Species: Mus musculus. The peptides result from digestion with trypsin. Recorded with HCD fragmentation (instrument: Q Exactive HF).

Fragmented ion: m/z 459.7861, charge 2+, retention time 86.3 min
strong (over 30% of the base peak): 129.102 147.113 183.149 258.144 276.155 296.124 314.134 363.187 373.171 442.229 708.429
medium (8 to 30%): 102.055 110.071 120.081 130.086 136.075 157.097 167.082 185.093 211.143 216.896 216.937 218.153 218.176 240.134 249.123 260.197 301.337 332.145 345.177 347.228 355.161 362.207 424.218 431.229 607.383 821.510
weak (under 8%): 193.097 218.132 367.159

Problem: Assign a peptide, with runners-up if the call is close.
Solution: PITFLSLK (prob. 99%)

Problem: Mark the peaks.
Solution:
imm. F	120.081
y(1)-H2O+	129.102
y(1)-NH3+	130.086
y(1)+	147.113
a(2)+	183.149
b(2)+	211.143
y(2)+	260.197
y(3)+	347.228
int ITF	362.207
y(5)+	607.383
y(6)+	708.429
y(7)+	821.510

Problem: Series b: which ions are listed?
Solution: b2.